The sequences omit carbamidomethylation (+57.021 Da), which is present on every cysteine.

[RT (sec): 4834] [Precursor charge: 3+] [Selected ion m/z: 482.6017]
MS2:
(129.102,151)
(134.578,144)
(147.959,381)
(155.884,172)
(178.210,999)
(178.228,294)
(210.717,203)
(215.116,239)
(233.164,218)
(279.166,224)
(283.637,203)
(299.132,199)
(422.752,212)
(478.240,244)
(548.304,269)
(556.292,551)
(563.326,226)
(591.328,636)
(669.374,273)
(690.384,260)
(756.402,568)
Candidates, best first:
  RSYALVSLSFFR (prob. 90%)
Mods: none; Chemical formula: C68H104N18O17; Explained intensity: 38%; Backbone bonds with an ion: 5 of 11; Organism: Homo sapiens; Residues whose order the peaks leave open: R1-A4, S9-R12
Identified fragments: {"478.240": "b4", "556.292": "y4", "591.328": "b5", "669.374": "y5", "690.384": "b6", "756.402": "y6"}

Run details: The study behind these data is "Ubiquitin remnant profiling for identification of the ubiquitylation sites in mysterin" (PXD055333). Derived from Homo sapiens. Recorded for this sample: strain: HEK293T; material: cells; genotype: mysterin RING finger and RZ finger mutant (H4014N/H4509A) overexpression; extract: K-ε-GG ubiquitin remnant peptide enrichment. Protease for the digest: trypsin. Fragment spectra were generated by HCD and measured on Orbitrap Fusion Lumos.